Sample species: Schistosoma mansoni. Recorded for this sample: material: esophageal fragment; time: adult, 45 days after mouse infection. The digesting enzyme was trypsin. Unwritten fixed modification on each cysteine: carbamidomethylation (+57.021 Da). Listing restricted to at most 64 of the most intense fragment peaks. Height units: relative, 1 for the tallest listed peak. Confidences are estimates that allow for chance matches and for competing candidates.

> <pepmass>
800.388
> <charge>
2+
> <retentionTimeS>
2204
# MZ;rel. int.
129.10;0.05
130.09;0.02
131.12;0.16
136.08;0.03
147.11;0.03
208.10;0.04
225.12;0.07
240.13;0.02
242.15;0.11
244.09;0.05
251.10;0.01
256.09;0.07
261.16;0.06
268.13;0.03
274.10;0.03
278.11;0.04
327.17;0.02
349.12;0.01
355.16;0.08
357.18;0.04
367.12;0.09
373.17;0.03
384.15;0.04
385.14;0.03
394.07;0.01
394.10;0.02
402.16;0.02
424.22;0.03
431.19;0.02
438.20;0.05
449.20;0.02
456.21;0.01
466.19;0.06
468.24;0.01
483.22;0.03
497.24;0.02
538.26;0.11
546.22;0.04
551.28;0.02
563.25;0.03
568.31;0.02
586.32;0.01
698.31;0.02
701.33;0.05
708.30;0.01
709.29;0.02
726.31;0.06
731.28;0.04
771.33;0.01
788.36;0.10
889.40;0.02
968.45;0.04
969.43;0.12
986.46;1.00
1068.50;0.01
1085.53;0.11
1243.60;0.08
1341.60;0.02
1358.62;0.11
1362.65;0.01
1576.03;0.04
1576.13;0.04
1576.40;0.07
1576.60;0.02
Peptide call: LQN[Deamidated]GTVPTSYNYNK - very strong
Modified residues: deamidation on N3
Monoisotopic mass: 1598.7577 Da
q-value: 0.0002
Protein match: Rab GTPase domain-containing protein (A0A3Q0KDD7)
Residues: 288-301
Organism: Schistosoma mansoni
Precursor neutral mass: 1598.761 Da
Peak annotations:
  147.11 y1 +K
  261.16 y2 +N
  424.22 y3 +Y
  538.26 y4 +N
  701.33 y5 +Y
  788.36 y6 +S
  889.40 y7 +T
  986.46 y8 +P
  1085.53 y9 +V
  1243.60 y11 +GT
  1358.62 y12 +N[Deamidated]
  242.15 b2 +LQ
  357.18 b3 +N[Deamidated]
  129.10 y1-H2O
  130.09 y1-NH3
  771.33 y6-NH3
  968.45 y8-H2O
  969.43 y8-NH3
  1068.50 y9-NH3
  1341.60 y12-NH3
  225.12 b2-NH3
  497.24 b5-H2O
  244.09 internal QN[Deamidated]
  251.10 internal SY
  256.09 internal N[Deamidated]GT-H2O
  274.10 internal N[Deamidated]GT
  278.11 internal YN
  373.17 internal N[Deamidated]GTV
  402.16 internal QN[Deamidated]GT
  449.20 internal PTSY
  466.19 internal TSYN
  563.25 internal PTSYN
  726.31 internal PTSYNY
  136.08 immonium Y